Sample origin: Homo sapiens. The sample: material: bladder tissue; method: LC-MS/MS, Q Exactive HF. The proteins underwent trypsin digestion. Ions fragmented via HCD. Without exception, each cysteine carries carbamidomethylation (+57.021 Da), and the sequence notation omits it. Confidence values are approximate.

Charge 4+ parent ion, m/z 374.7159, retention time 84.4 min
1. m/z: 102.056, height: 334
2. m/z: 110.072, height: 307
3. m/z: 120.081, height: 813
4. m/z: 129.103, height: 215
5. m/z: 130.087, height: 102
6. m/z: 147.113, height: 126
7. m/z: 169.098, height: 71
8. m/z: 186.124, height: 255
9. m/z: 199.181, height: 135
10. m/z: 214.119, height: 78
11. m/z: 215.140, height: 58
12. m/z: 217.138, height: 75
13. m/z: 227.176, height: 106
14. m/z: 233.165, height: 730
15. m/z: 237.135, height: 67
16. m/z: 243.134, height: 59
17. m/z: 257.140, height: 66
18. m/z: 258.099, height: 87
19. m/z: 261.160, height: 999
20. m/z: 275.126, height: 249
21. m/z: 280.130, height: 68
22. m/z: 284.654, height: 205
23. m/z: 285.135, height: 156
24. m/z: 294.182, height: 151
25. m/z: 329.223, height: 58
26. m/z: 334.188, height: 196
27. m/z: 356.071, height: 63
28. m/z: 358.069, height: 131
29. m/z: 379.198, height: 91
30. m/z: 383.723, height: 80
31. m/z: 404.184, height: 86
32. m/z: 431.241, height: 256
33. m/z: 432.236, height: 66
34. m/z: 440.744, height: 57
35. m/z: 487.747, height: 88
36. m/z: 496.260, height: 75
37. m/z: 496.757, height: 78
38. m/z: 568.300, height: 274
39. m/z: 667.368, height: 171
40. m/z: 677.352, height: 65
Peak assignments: y(1) +K = 147.113, y(2) +F = 294.182, y(3) +H = 431.241, y(4) +H = 568.300, y(4)^2 = 284.654, y(5) +V = 667.368, y(5)^2 = 334.188, y(6)^2 +V = 383.723, y(7)^2 +N = 440.744, b(2) +FL = 261.160, y(1)-H2O = 129.103, y(1)-NH3 = 130.087, y(8)-H2O^2 = 496.260, y(8)-NH3^2 = 496.757, a(2) = 233.165, int NV-CO = 186.124, int LL-CO = 199.181, int NV = 214.119, int LE-CO = 215.140, int LL = 227.176, int VH = 237.135, int LE = 243.134, int HF-CO = 257.140, int HH = 275.126, int HF = 285.135, imm E = 102.056, imm H = 110.072, imm F = 120.081
Candidate sequences:
1. FLLLENVVHHFK	99%
Modifications: none
Formula: C73H110N18O16
Mass error: -0.2 ppm
Bond coverage: 8 of 11
Measured neutral mass: 1494.834 Da
Order not fixed by the main ion series: F1-L2, L3-E5